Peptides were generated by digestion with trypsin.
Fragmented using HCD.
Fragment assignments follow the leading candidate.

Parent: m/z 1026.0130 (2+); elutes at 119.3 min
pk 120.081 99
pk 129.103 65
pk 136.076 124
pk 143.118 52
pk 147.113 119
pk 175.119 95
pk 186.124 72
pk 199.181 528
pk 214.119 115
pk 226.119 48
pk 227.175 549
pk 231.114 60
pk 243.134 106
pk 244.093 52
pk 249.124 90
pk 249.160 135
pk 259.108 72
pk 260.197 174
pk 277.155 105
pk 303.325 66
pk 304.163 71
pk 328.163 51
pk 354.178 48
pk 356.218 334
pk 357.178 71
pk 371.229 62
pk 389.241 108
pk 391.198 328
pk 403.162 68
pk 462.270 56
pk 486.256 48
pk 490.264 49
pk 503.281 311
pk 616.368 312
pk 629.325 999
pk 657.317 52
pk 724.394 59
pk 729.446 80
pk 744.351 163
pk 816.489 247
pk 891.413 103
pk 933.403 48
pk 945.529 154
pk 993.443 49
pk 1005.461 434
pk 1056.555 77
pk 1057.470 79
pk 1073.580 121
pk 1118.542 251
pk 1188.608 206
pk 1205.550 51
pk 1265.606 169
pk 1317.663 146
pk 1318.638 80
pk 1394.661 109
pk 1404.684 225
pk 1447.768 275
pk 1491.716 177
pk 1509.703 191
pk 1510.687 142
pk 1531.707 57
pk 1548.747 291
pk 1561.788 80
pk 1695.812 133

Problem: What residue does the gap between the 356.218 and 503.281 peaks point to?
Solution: Gap of 147.063 observed, consistent with residue mass 147.068 for phenylalanine (F).

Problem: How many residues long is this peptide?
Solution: 18 amino acid residues.

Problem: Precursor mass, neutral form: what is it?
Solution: The expression (m/z − 1.00728) × 2 evaluates to 2050.011 Da.

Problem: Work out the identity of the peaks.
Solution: {"immonium F": 120.081, "y1-H2O+": 129.103, "y1+": 147.113, "a2+": 199.181, "b2+": 227.175, "LE internal": 243.134, "DQ internal": 244.093, "y2+": 260.197, "b3+": 356.218, "LNE internal": 357.178, "y3-H2O+": 371.229, "y3+": 389.241, "y4-NH3+": 486.256, "b4+": 503.281, "y5+": 616.368, "b6-H2O+": 629.325, "y6+": 729.446, "y7+": 816.489, "y8+": 945.529, "y9-NH3+": 1056.555, "y9+": 1073.580, "y10+": 1188.608, "y11+": 1317.663, "y12+": 1404.684, "y13+": 1491.716, "b14-NH3+": 1531.707, "b14+": 1548.747, "y15+": 1695.812}

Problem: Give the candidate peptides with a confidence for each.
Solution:
1. LLEFGSSEDQESILNELK (near certain, 99%)

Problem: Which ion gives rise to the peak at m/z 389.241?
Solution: That's y3+ at m/z 389.241, in other words the last 3 residues (ELK), charge 1+.